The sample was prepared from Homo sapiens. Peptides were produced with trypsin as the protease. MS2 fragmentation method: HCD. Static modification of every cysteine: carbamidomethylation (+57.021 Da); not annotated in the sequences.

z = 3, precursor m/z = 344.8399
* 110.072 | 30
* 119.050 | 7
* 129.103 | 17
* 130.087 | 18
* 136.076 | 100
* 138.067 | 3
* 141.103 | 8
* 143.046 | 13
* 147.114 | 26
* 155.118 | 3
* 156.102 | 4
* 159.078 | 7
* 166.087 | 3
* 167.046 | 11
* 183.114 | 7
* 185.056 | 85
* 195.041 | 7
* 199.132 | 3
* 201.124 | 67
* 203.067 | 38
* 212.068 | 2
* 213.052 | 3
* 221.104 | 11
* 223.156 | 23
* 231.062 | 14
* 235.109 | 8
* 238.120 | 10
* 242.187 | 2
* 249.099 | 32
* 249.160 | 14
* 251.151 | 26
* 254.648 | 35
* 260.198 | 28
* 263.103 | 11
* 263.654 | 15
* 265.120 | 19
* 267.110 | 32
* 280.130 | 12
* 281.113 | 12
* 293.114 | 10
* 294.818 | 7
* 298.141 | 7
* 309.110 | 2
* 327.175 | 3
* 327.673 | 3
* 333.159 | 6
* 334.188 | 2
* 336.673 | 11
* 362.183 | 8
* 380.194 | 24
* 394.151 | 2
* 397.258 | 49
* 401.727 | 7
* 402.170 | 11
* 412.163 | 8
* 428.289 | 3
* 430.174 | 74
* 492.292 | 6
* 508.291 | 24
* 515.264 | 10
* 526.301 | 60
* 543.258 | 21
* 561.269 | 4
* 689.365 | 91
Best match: DDIYEHIK
Certainty: secure, 99%
Modifications: none
Chemical formula: C46H69N11O16
Monoisotopic mass: 1031.4924 Da
Matched intensity: 70%
Cleavages seen: 6 of 7
Source protein: 17-beta-hydroxysteroid dehydrogenase type 3 (HSD17B3, P37058)
Protein positions: 110-117
Taxon: Homo sapiens
Peak assignments:
136.08  immonium Y
689.37  y5
430.17  int(YEH)
526.30  y4
397.26  y3
203.07  a2
254.65  y4-H2O++
267.11  int(EH)
249.10  int(EH-H2O)
110.07  immonium H
260.20  y2
251.15  int(HI)
147.11  y1
508.29  y4-H2O
380.19  int(EHI)
223.16  int(HI-CO)
543.26  int(IYEH)
265.12  int(YE-CO)
130.09  y1-NH3
129.10  y1-H2O
263.65  y4++
231.06  b2
336.67  y5-NH3++
293.11  int(YE)
362.18  int(EHI-H2O)
412.16  int(YEH-H2O)
401.73  y6++
199.13  y3++
213.05  b2-H2O
242.19  y2-H2O